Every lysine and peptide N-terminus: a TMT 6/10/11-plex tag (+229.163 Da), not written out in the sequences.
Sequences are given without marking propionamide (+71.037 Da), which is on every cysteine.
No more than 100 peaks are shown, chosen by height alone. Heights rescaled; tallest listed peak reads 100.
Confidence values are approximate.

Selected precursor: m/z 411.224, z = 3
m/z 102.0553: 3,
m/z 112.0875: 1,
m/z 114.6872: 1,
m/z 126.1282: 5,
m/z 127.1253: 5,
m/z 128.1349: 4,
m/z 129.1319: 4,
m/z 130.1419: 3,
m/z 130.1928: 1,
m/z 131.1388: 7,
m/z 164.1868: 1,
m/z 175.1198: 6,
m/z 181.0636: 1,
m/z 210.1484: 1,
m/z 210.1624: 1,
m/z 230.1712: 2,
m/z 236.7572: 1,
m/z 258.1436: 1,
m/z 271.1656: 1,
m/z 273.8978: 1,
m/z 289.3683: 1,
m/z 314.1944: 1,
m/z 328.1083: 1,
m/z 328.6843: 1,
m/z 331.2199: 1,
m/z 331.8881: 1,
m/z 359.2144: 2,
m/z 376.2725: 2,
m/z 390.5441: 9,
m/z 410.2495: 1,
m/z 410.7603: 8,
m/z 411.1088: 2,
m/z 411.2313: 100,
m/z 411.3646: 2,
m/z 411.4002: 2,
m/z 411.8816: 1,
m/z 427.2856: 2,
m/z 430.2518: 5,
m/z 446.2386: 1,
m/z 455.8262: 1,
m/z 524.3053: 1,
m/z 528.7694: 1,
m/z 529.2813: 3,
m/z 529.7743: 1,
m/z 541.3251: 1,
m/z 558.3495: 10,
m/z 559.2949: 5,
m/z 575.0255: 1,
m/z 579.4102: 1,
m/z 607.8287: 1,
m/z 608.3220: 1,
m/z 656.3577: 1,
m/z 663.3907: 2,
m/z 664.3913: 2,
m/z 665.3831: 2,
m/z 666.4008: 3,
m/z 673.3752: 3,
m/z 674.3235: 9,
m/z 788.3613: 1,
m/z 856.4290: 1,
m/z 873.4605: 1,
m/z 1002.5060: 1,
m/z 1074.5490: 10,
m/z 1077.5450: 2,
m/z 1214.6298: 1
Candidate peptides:
1. EAEDNLRR | secure, 99%
Modifications: only the fixed ones
Elemental formula: C47[13C]4H87N16[15N]O18
Theoretical neutral mass: 1230.6520 Da
Share of listed intensity explained: 34%
Bond coverage: 7 of 7
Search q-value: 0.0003
Source protein: Asparagine--tRNA ligase, cytoplasmic (Nars1, Q8BP47)
Protein positions: 95-102
Precursor neutral mass: 1230.650 Da
Peak labels: 175.1198: y1, 331.2199: y2, 558.3495: y4, 673.3752: y5, 873.4605: y7, 359.2144: b1, 430.2518: b2, 559.2949: b3, 674.3235: b4, 788.3613: b5, 529.2813: b7++, 314.1944: y2-NH3, 541.3251: y4-NH3, 271.1656: y4-NH3++, 656.3577: y5-NH3, 856.4290: y7-NH3, 102.0553: imm(E), 112.0875: imm(R-NH3), 230.1712: intact tag, 126.1282: reporter ion, 127.1253: reporter ion, 128.1349: reporter ion, 129.1319: reporter ion, 130.1419: reporter ion, 131.1388: reporter ion

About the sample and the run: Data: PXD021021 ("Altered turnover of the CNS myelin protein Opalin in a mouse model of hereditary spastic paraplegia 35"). This one is from Mus musculus. The sample: material: brain myelin; mixed conditions: wild type and FA2H knockout at 6, 13 and 17 months. Protease for the digest: trypsin. Analysis was carried out on LTQ Orbitrap Velos. Where isotope peaks gave a fragment's charge, it was converted to its singly charged m/z.